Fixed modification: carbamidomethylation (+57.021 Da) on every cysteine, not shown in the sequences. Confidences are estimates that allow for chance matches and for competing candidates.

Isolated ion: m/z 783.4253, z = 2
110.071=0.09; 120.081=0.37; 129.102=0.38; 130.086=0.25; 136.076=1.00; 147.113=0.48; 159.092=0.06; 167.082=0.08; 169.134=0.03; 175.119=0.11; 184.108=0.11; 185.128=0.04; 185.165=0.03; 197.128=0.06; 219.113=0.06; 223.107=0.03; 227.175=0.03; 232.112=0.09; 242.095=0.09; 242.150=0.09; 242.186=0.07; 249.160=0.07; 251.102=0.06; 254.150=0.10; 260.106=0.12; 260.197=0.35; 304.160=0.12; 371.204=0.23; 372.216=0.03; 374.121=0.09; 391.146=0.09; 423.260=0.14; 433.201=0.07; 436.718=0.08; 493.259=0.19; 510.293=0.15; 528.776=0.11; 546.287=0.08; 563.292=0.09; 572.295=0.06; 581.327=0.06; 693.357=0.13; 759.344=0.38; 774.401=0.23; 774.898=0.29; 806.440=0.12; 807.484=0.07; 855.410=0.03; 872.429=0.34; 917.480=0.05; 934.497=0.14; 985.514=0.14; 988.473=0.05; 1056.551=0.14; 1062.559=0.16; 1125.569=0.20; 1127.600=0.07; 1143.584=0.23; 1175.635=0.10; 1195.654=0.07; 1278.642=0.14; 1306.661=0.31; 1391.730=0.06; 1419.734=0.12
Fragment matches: 147.113 [y(1)], 260.197 [y(2)], 423.260 [y(3)], 510.293 [y(4)], 581.327 [y(5)], 371.204 [b(3)], 759.344 [b(6)], 872.429 [b(7)], 436.718 [b(7) 2+], 985.514 [b(8)], 493.259 [b(8) 2+], 1056.551 [b(9)], 528.776 [b(9) 2+], 1143.584 [b(10)], 572.295 [b(10) 2+], 1419.734 [b(12)], 129.102 [y(1)-H2O], 130.086 [y(1)-NH3], 242.186 [y(2)-H2O], 1391.730 [y(12)-H2O], 855.410 [b(7)-NH3], 1125.569 [b(10)-H2O], 563.292 [b(10)-H2O 2+], 185.128 [LA internal], 223.107 [SY-CO internal], 227.175 [IL internal], 251.102 [SY internal], 136.076 [immonium Y]
Possible sequences:
  RVDCLDILASYLK: confident, 99%
Modified residues: only the fixed ones
Calculated mass: 1564.8283 Da
Share of listed intensity explained: 58%
Bonds covered: 8 of 12
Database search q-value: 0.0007
Protein match: Death domain-containing protein (NEMVEDRAFT_v1g237924, A7RFT1)
Protein positions: 588-600
Order not shown by the fragments: R1-D3, C4-D6

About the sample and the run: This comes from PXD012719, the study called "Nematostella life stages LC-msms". The sample was taken from Nematostella vectensis. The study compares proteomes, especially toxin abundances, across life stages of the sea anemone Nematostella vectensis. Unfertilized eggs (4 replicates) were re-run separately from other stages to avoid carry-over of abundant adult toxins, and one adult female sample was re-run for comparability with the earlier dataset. Proteolysis: trypsin. The spectra come from Q Exactive, and fragmentation was by HCD.